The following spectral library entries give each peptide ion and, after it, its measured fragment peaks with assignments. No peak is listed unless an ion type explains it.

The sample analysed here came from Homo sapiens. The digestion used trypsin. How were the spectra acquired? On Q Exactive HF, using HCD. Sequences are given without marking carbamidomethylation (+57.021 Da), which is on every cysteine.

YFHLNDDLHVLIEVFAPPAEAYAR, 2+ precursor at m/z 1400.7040
448.198	21	b3
480.262	11	y4
561.283	10	b4
675.322	6	b5
777.388	9	y7
790.352	10	b6
857.418	9	y8-17
874.443	100	y8
905.375	23	b7
945.479	28	y9
1018.465	21	b8
1092.548	30	y10
1111.550	4	y20-18(2+)
1127.532	12	a9
1155.526	34	b9
1191.619	25	y11
1245.652	14	y22(2+)
1254.597	39	b10
1302.647	5	y12-18
1320.660	37	y12
1350.670	4	b11-17
1367.684	27	b11
1391.700	12	precursor-18(2+)
1392.194	25	precursor-17(2+)
1433.745	31	y13
1480.761	20	b12
1546.833	59	y14
1609.809	20	b13
1645.894	31	y15
1708.877	15	b14
1782.972	29	y16
1855.963	14	b15
1879.037	4	y17-17
1896.045	17	y17
1926.994	30	b16
2011.100	10	y18
2240.158	10	y20
2353.242	4	y21
Match confidence: very high, 99%

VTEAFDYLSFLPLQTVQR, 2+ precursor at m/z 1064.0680
173.129	3	a2
175.118	6	y1
183.113	5	b2-18
201.088	2	internal EA
201.123	6	b2
213.087	2	internal TE-18
231.097	3	internal TE
242.149	2	internal LQ
277.156	2	internal YL
302.135	8	internal TEA
303.177	4	y2
312.157	8	b3-18
330.168	5	b3
334.139	3	internal AFD
373.209	2	a4
383.191	3	b4-18
392.182	2	internal DYL
401.203	6	b4
402.249	2	y3
426.166	3	internal FDY
449.204	3	internal TEAF
520.274	2	a5
548.270	2	b5
631.351	5	y5
645.284	3	b6-18
663.293	6	b6
744.439	2	y6
808.357	3	b7-18
824.472	5	y7-17
826.357	6	b7
841.489	100	y7
921.424	2	b8-18
939.448	3	b8
954.574	36	y8
1008.471	3	b9-18
1026.465	2	b9
1101.644	30	y9
1171.648	2	y10-17
1188.675	75	y10
1284.731	2	y11-17
1301.763	35	y11
1464.825	18	y12
1579.853	22	y13
1726.922	10	y14
1797.957	3	y15
Match confidence: very high, 99%

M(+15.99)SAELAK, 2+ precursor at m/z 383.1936
60.045	10	imm S
84.045	32	imm E-18
84.081	100	imm K-17
86.097	92	imm L/I
101.108	4	imm K
102.055	29	imm E
104.053	6	imm M
129.102	88	y1-18
130.086	33	y1-17
147.113	50	y1
171.076	5	b2-64
200.139	8	y2-18
201.123	21	y2-17
218.151	12	y2
300.670	11	y6-18(2+)
331.236	11	y3
351.195	9	precursor-64(2+)
442.271	7	y4-18
460.278	7	y4
531.316	8	y5
618.340	6	y6
Match confidence: very high, 99%